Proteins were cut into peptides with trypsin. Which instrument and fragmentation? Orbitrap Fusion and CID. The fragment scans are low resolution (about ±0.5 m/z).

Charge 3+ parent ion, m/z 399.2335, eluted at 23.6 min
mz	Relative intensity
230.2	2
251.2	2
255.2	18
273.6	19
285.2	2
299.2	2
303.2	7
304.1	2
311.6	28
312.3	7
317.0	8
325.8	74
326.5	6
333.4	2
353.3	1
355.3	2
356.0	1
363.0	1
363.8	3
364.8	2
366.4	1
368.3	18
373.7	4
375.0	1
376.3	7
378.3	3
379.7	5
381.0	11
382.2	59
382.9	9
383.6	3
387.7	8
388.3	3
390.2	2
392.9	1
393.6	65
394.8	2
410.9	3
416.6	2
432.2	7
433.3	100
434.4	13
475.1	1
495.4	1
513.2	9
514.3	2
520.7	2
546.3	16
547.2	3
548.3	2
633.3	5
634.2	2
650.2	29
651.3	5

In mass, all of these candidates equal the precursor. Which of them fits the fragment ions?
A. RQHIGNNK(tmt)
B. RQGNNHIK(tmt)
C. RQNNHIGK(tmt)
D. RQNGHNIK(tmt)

The answer is RQNNHIGK(tmt), option C.

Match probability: 99%
Interpreted peaks:
255.2,b6+++
325.8,b5++
376.3,y1+
382.2,b6++
393.6,precursor-H2O+++
410.9,b7++
433.3,y2+
434.4,y2+ isotope
513.2,b4+
514.3,b4+ isotope
546.3,y3+
547.2,y3+ isotope
650.2,b5+
651.3,b5+ isotope